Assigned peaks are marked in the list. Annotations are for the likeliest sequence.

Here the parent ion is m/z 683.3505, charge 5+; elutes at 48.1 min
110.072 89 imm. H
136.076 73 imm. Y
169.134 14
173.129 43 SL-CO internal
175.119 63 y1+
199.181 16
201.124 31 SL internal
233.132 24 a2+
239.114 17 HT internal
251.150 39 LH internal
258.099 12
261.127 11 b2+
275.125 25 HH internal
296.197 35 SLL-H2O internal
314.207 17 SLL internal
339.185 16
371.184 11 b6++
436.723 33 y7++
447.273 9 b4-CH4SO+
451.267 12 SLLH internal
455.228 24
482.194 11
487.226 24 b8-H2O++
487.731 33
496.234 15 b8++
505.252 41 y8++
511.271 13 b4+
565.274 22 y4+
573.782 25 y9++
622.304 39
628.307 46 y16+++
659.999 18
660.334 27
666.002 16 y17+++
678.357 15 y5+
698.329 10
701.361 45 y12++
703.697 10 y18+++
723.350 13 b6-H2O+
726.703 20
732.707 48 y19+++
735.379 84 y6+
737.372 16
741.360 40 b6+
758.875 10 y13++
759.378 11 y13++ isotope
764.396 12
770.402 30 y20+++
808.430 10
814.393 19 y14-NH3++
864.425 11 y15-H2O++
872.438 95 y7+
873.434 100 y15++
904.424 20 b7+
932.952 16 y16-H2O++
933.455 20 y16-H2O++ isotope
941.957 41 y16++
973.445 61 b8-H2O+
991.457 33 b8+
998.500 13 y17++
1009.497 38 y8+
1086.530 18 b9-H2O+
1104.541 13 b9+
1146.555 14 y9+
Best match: M[Oxidation]LLHTEYSLLSLLHTQDGVVHHHGLFQDR
Confidence: almost certain, 99%
Next best: none close
Modified residues: oxidation on M1
Elemental formula: C152H234N44O44S
Calculated monoisotopic mass: 3411.7146 Da
Error: +0.4 ppm
Matched intensity: 85%
Backbone bonds with an ion: 20 of 28
From protein: Serine/threonine-protein kinase 40 (STK40, Q8N2I9)
Protein positions: 88-116
Order not fixed by the main ion series: M1-L2, L3-H4, T5-E6, T15-Q16, G18-V20, F26-D28

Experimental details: Species of origin: Homo sapiens. enzyme=trypsin. Ions fragmented via HCD.